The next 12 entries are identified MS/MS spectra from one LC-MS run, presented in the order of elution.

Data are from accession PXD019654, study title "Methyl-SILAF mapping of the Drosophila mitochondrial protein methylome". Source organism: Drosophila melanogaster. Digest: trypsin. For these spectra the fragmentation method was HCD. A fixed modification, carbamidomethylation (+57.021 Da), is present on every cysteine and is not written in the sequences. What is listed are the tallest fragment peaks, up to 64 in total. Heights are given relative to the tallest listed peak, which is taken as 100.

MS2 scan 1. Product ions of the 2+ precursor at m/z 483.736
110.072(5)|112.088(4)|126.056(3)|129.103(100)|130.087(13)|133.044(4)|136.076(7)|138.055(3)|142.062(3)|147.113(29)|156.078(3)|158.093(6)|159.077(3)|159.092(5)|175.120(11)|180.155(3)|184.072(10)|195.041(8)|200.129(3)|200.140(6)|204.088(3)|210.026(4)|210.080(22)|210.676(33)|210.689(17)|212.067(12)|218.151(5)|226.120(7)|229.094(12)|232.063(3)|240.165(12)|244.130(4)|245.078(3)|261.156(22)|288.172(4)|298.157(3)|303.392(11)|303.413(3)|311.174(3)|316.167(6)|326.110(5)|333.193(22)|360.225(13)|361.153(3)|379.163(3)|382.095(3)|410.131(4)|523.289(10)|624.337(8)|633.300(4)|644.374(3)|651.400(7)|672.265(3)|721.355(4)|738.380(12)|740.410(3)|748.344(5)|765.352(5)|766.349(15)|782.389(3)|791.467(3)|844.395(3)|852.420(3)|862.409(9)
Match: NNNTYVNK (99%)
Assignments: 129.10 -> y_1-18, 130.09 -> y_1-17, 136.08 -> imm(Y), 147.11 -> y_1, 212.07 -> b_2-17, 229.09 -> b_2, 244.13 -> y_2-17, 261.16 -> y_2, 326.11 -> b_3-17, 360.23 -> y_3, 361.15 -> internal NTY-18, 379.16 -> internal NTY, 523.29 -> y_4, 624.34 -> y_5, 721.36 -> y_6-17, 738.38 -> y_6, 852.42 -> y_7

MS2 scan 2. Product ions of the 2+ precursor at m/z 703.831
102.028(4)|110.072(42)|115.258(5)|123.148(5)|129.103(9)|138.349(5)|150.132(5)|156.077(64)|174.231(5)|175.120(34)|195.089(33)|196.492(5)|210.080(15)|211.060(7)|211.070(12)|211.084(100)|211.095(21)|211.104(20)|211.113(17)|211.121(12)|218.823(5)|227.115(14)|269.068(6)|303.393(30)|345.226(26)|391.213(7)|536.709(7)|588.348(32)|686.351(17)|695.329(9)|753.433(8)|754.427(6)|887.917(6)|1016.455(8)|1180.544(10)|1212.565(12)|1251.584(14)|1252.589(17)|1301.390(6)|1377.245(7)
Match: HGPVGSGMKEEAAH (90%)
Assignments: 110.07 -> imm(H), 156.08 -> y_1, 195.09 -> b_2, 227.12 -> y_2, 391.21 -> b_4, 1016.46 -> y_10, 1180.54 -> b_12, 1212.57 -> y_12, 1251.58 -> b_13, 1252.59 -> b_13 isotope

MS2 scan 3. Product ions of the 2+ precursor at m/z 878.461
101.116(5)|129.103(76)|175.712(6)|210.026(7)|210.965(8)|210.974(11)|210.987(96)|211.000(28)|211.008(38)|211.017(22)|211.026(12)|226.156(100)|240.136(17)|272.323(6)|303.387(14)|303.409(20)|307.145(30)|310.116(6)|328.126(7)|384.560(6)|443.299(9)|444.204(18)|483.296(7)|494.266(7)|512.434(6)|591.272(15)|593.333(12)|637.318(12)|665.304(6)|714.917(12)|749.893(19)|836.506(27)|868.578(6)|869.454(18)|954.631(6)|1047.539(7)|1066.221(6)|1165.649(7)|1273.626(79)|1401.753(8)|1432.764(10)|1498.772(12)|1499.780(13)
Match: EKPKPETEIIFHCK (90%)
Assignments: 129.10 -> y_1-18, 240.14 -> b_2-18, 307.15 -> y_2, 444.20 -> y_3, 483.30 -> b_4, 591.27 -> y_4, 637.32 -> y_10^2, 749.89 -> y_12^2, 869.45 -> precursor-18^2, 1047.54 -> y_8, 1165.65 -> b_10, 1273.63 -> y_10, 1432.76 -> b_12-17, 1498.77 -> y_12, 1499.78 -> y_12 isotope

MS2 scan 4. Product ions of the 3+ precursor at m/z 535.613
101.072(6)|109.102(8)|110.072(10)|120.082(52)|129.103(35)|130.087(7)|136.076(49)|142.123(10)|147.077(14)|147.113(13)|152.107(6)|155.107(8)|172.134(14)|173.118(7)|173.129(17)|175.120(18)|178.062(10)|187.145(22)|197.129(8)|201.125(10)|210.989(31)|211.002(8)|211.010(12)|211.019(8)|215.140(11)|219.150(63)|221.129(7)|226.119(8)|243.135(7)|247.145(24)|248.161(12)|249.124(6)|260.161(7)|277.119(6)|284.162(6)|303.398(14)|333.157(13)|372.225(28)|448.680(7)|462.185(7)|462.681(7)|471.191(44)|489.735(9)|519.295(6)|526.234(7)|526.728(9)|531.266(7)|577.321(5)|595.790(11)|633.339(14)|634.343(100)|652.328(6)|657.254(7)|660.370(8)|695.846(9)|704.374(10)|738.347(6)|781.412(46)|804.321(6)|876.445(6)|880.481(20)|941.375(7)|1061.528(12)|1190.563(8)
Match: LTSLEGGATDKELDR (90%)
Assignments: 175.12 -> y_1, 187.15 -> a_2, 197.13 -> b_2-18, 215.14 -> b_2, 284.16 -> b_3-18, 531.27 -> y_10^2, 595.79 -> y_11^2, 652.33 -> y_12^2, 660.37 -> y_5, 695.85 -> y_13^2, 876.45 -> y_7, 1061.53 -> y_10, 1190.56 -> y_11

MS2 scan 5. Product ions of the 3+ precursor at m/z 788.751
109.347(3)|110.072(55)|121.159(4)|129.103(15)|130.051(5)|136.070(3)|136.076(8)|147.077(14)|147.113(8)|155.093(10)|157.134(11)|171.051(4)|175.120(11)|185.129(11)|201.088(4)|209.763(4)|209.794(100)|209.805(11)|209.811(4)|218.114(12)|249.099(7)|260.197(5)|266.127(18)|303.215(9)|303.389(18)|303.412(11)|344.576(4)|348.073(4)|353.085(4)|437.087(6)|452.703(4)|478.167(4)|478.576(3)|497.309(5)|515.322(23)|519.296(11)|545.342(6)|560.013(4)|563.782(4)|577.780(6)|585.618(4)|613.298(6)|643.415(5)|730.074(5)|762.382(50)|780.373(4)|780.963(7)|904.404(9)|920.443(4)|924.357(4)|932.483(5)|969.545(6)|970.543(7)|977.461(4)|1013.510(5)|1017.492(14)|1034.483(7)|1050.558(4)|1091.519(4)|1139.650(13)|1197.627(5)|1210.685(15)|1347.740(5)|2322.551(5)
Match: HQSGHNSGVIHAGIYYKPGTLK (90%)
Assignments: 110.07 -> imm(H), 129.10 -> y_1-18, 136.08 -> imm(Y), 147.11 -> y_1, 249.10 -> b_2-17, 260.20 -> y_2, 266.13 -> b_2, 452.70 -> b_9^2, 497.31 -> y_5-18, 515.32 -> y_5, 577.78 -> b_11^2, 613.30 -> b_12^2, 643.42 -> y_6, 904.40 -> b_9, 969.55 -> y_8, 970.54 -> y_8 isotope, 1017.49 -> b_10, 1139.65 -> y_10, 1210.69 -> y_11, 1347.74 -> y_12

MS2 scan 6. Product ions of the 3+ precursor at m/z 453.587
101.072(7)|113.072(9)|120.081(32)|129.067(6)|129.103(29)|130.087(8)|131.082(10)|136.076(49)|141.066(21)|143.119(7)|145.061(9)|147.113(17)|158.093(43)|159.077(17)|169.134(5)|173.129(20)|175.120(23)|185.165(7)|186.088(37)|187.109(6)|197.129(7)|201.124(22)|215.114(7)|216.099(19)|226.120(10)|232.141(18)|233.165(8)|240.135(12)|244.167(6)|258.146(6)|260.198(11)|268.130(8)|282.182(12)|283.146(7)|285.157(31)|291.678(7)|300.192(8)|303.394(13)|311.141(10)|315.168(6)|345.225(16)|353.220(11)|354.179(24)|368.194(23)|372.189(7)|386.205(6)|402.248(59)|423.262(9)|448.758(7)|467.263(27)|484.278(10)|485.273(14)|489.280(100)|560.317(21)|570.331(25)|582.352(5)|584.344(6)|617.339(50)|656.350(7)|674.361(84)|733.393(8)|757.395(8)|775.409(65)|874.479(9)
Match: NAVSLVTGGASGLGR (99%)
Assignments: 101.07 -> internal GA-28, 129.07 -> internal GA, 131.08 -> internal TG-28, 141.07 -> internal TG-18, 145.06 -> internal SG, 158.09 -> a_2, 159.08 -> internal TG, 173.13 -> internal SL-28, 175.12 -> y_1, 186.09 -> b_2, 187.11 -> internal VS, 201.12 -> internal SL, 215.11 -> y_2-17, 216.10 -> internal TGG, 232.14 -> y_2, 240.14 -> internal AVS-18, 258.15 -> internal AVS, 268.13 -> b_3-17, 282.18 -> internal VSL-18, 285.16 -> b_3, 300.19 -> internal VSL, 315.17 -> internal VTGG, 345.23 -> y_3, 354.18 -> b_4-18, 372.19 -> b_4, 402.25 -> y_4, 467.26 -> b_5-18, 485.27 -> b_5, 489.28 -> y_5, 560.32 -> y_6, 584.34 -> b_6, 617.34 -> y_7, 656.35 -> y_8-18, 674.36 -> y_8, 757.40 -> y_9-18, 775.41 -> y_9, 874.48 -> y_10

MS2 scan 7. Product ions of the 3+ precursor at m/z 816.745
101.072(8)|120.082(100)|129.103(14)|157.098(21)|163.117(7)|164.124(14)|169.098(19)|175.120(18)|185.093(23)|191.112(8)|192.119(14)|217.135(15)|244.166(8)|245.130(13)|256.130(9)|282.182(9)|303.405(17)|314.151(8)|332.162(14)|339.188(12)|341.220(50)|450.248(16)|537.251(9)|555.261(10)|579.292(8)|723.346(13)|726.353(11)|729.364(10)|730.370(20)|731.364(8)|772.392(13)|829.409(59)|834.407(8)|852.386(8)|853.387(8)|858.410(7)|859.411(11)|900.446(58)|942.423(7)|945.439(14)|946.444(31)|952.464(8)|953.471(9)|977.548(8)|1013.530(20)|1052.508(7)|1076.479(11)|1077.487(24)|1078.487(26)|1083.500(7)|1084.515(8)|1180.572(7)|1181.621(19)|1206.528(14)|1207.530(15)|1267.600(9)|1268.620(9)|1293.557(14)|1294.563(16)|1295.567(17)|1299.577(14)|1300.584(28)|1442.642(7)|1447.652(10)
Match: VKDTFQDFAQSPAIAGGAESSPPK (90%)
Assignments: 101.07 -> imm(Q), 120.08 -> imm(F), 129.10 -> y_1-18, 244.17 -> y_2, 256.13 -> internal SPA, 282.18 -> internal PAI, 314.15 -> y_6-17^2, 341.22 -> y_3, 772.39 -> y_8, 829.41 -> y_9, 834.41 -> b_7, 900.45 -> y_10, 1013.53 -> y_11, 1052.51 -> b_9, 1180.57 -> b_10, 1181.62 -> y_13, 1267.60 -> b_11

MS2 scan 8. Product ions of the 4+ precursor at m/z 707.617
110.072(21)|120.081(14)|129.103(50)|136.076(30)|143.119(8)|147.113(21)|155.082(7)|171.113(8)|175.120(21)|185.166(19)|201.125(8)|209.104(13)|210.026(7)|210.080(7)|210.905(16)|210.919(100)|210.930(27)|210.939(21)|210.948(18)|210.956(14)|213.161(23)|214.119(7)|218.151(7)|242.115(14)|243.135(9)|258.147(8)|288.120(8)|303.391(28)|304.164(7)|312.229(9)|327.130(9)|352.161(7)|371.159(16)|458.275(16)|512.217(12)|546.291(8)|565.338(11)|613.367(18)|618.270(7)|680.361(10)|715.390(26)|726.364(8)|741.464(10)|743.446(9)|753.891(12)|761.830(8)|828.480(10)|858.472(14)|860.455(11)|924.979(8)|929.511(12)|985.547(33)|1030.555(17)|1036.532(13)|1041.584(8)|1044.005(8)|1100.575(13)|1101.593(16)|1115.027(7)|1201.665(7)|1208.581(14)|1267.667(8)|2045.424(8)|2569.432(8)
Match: SGLKNLKPEECLHIGDGPTTDYLAAK (90%)
Assignments: 110.07 -> imm(H), 129.10 -> y_1-18, 136.08 -> imm(Y), 147.11 -> y_1, 201.13 -> y_2-17, 218.15 -> y_2, 258.15 -> b_3, 327.13 -> internal GDGP, 371.16 -> internal DGPT, 565.34 -> y_5, 613.37 -> b_6, 680.36 -> y_6, 741.46 -> b_7, 753.89 -> b_13^2, 924.98 -> b_17^2, 1036.53 -> y_10, 1044.01 -> y_19^2, 1208.58 -> y_12

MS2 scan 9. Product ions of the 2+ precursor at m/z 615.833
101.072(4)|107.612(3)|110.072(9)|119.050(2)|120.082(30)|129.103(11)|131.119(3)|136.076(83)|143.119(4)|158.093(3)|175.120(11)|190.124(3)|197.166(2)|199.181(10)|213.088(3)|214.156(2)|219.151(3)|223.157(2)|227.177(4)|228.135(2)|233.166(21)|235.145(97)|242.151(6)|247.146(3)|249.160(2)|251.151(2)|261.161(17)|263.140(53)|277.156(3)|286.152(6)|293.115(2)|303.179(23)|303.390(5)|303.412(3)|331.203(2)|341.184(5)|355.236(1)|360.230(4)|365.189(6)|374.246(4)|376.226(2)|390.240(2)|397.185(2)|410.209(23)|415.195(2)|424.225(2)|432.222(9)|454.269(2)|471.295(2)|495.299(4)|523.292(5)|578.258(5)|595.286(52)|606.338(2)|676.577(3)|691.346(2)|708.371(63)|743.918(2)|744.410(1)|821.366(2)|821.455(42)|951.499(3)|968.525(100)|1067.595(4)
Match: YVFLIYEQR (99%)
Assignments: 101.07 -> imm(Q), 120.08 -> imm(F), 136.08 -> imm(Y), 158.09 -> y_1-17, 175.12 -> y_1, 199.18 -> internal LI-28, 219.15 -> internal VF-28, 227.18 -> internal LI, 233.17 -> internal FL-28, 235.15 -> a_2, 247.15 -> internal VF, 249.16 -> internal IY-28, 261.16 -> internal FL, 263.14 -> b_2, 277.16 -> internal IY, 286.15 -> y_2-17, 293.12 -> internal YE, 303.18 -> y_2, 360.23 -> internal VFL, 374.25 -> internal FLI, 390.24 -> internal LIY, 410.21 -> b_3, 415.20 -> y_3-17, 432.22 -> y_3, 495.30 -> a_4, 523.29 -> b_4, 578.26 -> y_4-17, 595.29 -> y_4, 691.35 -> y_5-17, 708.37 -> y_5, 821.46 -> y_6, 951.50 -> y_7-17, 968.53 -> y_7, 1067.60 -> y_8

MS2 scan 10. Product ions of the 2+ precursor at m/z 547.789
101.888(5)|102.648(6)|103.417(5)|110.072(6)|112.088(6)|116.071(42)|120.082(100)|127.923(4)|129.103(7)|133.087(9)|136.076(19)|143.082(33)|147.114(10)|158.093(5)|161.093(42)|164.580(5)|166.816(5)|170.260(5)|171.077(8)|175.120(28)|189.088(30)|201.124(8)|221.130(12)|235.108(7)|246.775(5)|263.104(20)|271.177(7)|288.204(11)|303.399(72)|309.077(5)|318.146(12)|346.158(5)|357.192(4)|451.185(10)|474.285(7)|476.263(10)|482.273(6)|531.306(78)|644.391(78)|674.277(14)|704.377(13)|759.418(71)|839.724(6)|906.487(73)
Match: STFDLGWLR (99%)
Assignments: 112.09 -> imm(R-17), 120.08 -> imm(F), 158.09 -> y_1-17, 161.09 -> a_2, 171.08 -> b_2-18, 175.12 -> y_1, 189.09 -> b_2, 235.11 -> internal FD-28, 263.10 -> internal FD, 271.18 -> y_2-17, 288.20 -> y_2, 318.15 -> b_3-18, 357.19 -> internal LGW, 451.19 -> b_4, 474.29 -> y_3, 531.31 -> y_4, 644.39 -> y_5, 759.42 -> y_6, 906.49 -> y_7

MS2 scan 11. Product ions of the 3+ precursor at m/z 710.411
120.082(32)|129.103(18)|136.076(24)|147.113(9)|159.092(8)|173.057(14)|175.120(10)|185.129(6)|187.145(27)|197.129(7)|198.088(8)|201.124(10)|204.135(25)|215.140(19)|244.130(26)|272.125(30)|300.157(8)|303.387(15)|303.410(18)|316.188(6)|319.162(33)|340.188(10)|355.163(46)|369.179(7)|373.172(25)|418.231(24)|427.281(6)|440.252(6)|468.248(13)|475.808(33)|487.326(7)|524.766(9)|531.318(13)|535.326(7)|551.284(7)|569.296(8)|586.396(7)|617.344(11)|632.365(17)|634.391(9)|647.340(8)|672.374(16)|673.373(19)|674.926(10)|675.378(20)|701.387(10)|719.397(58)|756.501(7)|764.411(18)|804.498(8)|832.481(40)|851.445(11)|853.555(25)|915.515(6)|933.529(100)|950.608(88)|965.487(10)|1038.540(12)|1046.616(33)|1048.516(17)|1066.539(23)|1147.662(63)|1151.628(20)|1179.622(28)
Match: SRPYLFSNTLPPAVVAVGLK (99%)
Assignments: 120.08 -> imm(F), 129.10 -> y_1-18, 136.08 -> imm(Y), 147.11 -> y_1, 427.28 -> y_9^2, 475.81 -> y_10^2, 487.33 -> y_5, 524.77 -> b_9-18^2, 535.33 -> internal PPAVVA, 586.40 -> y_6, 617.34 -> b_5, 756.50 -> y_8, 764.41 -> b_6, 851.45 -> b_7, 853.56 -> y_9, 950.61 -> y_10, 965.49 -> b_8, 1038.54 -> a_9, 1048.52 -> b_9-18, 1066.54 -> b_9, 1151.63 -> a_10, 1179.62 -> b_10
Probable co-eluting peptide: DGVTLTLSTLVDGK, charge 2, m/z 709.89; its peaks: 173.06 -> b_2, 204.14 -> y_2, 272.13 -> b_3, 319.16 -> y_3, 373.17 -> b_4, 418.23 -> y_4, 531.32 -> y_5, 632.37 -> y_6, 719.40 -> y_7, 832.48 -> y_8, 933.53 -> y_9, 1046.62 -> y_10, 1147.66 -> y_11

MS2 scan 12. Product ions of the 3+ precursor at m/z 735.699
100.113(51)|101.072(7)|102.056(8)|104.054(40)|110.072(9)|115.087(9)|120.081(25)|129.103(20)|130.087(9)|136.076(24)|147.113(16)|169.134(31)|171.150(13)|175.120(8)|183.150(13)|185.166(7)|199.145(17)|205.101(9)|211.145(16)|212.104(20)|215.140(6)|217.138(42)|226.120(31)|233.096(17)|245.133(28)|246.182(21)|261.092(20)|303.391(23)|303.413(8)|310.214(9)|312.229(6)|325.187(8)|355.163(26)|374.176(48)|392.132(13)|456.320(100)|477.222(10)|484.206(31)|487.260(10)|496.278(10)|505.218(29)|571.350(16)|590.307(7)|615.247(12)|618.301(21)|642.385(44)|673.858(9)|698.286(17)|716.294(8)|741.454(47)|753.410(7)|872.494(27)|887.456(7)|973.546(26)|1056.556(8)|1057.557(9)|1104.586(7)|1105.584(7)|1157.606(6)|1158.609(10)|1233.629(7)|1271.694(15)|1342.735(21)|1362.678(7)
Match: LMEMIPQEEMTMVADPIVK (99%)
Assignments: 101.07 -> imm(Q), 102.06 -> imm(E), 104.05 -> imm(M), 129.10 -> y_1-18, 130.09 -> y_1-17, 147.11 -> y_1, 183.15 -> internal IP-28, 205.10 -> internal MT-28, 211.15 -> internal IP, 217.14 -> a_2, 226.12 -> internal PQ, 233.10 -> internal MT, 245.13 -> b_2, 246.18 -> y_2, 261.09 -> internal ME, 310.21 -> internal PIV, 355.16 -> internal PQE, 374.18 -> b_3, 392.13 -> internal MEM, 456.32 -> y_4, 477.22 -> a_4, 484.21 -> internal PQEE, 505.22 -> b_4, 571.35 -> y_5, 590.31 -> a_5, 615.25 -> internal PQEEM, 618.30 -> b_5, 642.39 -> y_6, 716.29 -> internal PQEEMT, 741.45 -> y_7, 872.49 -> y_8, 973.55 -> y_9, 1104.59 -> y_10, 1105.58 -> y_10 isotope, 1233.63 -> y_11, 1362.68 -> y_12